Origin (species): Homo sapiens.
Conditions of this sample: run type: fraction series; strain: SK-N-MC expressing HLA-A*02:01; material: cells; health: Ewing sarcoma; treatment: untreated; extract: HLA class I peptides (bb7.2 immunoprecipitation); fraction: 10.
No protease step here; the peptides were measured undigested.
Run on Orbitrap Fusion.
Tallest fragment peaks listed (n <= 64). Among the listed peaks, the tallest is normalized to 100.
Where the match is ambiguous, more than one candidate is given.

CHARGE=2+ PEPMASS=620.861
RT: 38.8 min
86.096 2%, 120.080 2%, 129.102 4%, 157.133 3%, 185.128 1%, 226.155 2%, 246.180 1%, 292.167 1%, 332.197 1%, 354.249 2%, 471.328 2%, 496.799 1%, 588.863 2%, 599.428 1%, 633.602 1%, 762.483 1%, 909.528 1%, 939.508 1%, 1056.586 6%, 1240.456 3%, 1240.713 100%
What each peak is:
y2 +KV 246.18
y4 +PK 471.33
y5 +K 599.43
y6 +Y 762.48
y7 +M[Oxidation] 909.53
y8 +F 1056.59
b2 +AL 185.13
b3 +F 332.20
a2 157.13
p-64(2+) 588.86
p 1240.71
L/I immonium 86.10
F immonium 120.08
Proposed peptide: ALFM[Oxidation]YKPKKV (prob. 0.99)
Explained intensity: 89%
Bonds covered: 6 of 9
Organism: Homo sapiens
Neutral mass: 1239.707 Da
Stretches of unproven order: A1-L2, P7-K8, K9-V10